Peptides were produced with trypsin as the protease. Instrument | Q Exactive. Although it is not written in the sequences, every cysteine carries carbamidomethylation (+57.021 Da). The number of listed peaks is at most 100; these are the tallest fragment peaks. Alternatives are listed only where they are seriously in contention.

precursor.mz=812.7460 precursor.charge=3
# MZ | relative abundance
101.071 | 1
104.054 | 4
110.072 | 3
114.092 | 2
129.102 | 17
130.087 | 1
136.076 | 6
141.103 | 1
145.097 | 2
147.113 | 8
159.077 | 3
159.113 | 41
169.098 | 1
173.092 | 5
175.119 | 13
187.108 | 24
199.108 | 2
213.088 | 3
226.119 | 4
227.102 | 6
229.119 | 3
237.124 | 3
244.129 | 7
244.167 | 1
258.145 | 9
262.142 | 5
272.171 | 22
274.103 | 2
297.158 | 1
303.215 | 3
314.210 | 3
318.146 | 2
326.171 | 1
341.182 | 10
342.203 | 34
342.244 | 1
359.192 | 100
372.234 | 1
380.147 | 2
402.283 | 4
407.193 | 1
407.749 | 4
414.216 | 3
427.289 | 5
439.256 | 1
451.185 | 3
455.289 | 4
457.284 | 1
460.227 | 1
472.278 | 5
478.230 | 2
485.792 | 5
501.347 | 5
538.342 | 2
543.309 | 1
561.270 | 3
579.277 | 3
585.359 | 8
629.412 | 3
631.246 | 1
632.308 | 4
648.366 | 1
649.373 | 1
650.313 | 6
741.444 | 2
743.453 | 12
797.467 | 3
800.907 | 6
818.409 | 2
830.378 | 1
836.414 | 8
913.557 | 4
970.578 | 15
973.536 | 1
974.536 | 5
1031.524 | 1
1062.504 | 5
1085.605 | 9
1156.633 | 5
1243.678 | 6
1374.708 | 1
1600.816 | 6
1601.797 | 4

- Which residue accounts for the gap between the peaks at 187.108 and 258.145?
  Difference 71.037, in line with alanine (A) (residue mass 71.037).

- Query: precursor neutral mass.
  2435.216 Da, i.e. (m/z − 1.00728) × 3.

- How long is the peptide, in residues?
  23 residues.

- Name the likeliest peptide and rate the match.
  SVATYDKAPEMSADGVANQVVKR
P(correct): 0.99

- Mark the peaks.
  y1 = 175.12, y2 = 303.22, y3 = 402.28, y4 = 501.35, y5 = 629.41, y6 = 743.45, y6²⁺ = 372.23, y7²⁺ = 407.75, y8 = 913.56, y8²⁺ = 457.28, y9 = 970.58, y9²⁺ = 485.79, y10 = 1085.61, y10²⁺ = 543.31, y11 = 1156.63, y12 = 1243.68, y13 = 1374.71, y15 = 1600.82, y15²⁺ = 800.91, b2 = 187.11, b3 = 258.15, b4 = 359.19, b8 = 836.41, b10 = 1062.50, y7-NH3 = 797.47, b2-H2O = 169.10, b4-H2O = 341.18, b8-H2O = 818.41, a2 = 159.11, internal AT-CO = 145.10, internal SA = 159.08, internal AT = 173.09, internal PE-CO = 199.11, internal PE = 227.10, internal DK = 244.13, internal SAD = 274.10, internal TYD = 380.15, internal YDK = 407.19, internal ATYD = 451.19, internal YDKA = 478.23, imm. Q = 101.07, imm. M = 104.05, imm. Y = 136.08